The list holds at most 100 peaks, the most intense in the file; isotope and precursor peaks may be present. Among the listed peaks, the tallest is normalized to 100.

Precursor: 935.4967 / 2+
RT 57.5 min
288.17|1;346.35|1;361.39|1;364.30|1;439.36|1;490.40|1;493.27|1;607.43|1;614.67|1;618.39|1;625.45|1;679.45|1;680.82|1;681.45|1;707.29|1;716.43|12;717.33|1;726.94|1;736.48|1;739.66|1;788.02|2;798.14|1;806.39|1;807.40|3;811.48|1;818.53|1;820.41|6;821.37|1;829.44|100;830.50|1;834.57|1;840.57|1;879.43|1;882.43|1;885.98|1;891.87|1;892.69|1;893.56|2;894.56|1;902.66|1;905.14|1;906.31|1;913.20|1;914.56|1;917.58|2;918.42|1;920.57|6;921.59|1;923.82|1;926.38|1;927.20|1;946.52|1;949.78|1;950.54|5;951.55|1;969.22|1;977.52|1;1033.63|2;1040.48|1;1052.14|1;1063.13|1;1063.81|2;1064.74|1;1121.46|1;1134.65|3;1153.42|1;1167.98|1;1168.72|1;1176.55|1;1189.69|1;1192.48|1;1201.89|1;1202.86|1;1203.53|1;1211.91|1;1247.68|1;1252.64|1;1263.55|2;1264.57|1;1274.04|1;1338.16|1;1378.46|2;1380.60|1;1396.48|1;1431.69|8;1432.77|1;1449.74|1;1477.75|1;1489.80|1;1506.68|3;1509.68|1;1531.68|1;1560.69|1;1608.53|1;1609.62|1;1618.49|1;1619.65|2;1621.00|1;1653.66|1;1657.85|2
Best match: HLIGADSLIGPDTQIGEK[+6.0201], almost certain
Elemental formula: C75[13C]6H134N22O28 | Mass error: -8.1 ppm | Intensity explained: 19% | Backbone bonds with an ion: 4 of 17 | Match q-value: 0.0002 | Species: Mus musculus | Order not fixed by the main ion series: H1-I3, G4-D6, S7-L8, G10-K18
What each peak is:
- y9, 950.54
- y12, 1263.55
- y15, 1506.68
- b8, 807.40
- b9, 920.57
- y14-18, 1431.69
- y14-18^2, 716.43
- b9 isotope, 921.59
- y9 isotope, 951.55
- y12 isotope, 1264.57
- y14-18 isotope, 1432.77

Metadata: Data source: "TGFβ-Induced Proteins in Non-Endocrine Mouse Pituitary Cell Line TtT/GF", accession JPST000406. The sample was taken from Mus musculus. Sample details: strain: TtT/GF; material: cultured cells; silac mix: vehicle (light) and TGFβ (heavy); fraction: fraction 4. Cleaved with trypsin. Measured on LTQ Orbitrap. Fragment tolerance: 0.5 m/z.